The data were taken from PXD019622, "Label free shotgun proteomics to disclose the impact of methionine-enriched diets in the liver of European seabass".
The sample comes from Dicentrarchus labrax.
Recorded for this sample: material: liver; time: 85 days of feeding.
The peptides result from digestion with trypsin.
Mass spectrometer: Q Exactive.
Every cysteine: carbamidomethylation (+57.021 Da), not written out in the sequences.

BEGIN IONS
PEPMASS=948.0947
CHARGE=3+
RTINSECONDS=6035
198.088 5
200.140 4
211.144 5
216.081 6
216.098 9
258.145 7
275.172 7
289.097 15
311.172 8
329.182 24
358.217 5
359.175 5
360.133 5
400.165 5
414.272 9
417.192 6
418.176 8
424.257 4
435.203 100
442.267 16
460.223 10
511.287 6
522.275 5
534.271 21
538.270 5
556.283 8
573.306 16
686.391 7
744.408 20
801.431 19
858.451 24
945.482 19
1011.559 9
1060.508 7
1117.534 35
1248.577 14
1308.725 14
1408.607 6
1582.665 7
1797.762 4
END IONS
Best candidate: ITNLMICAGASGASSCMGDSGGPLVCQK
Assignment confidence: 0.99
Share of listed intensity explained: 90%
Backbone bonds with an ion: 17 of 27
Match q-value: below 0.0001
Protein: chymotrypsin (LOC127351039, A0A8C4GRJ5)
Protein positions: 194-221
Matched peaks: 435.203: y3, 1117.534: y11, 329.182: b3, 858.451: y8, 534.271: y4, 744.408: y6, 945.482: y9, 801.431: y7, 442.267: b4, 573.306: b5, 289.097: CQ internal, 1248.577: y12, 460.223: TNLM internal, 216.098: TN internal, 414.272: a4, 418.176: y3-NH3, 556.283: b5-NH3, 311.172: b3-H2O, 1060.508: y10, 258.145: y2-NH3, 275.172: y2, 686.391: b6, 1582.665: y15, 417.192: y3-H2O, 1408.607: y13, 198.088: TN-H2O internal, 358.217: LMI internal, 359.175: NLM internal, 360.133: CAGA internal, 211.144: PL internal, 424.257: b4-H2O, 1797.762: y18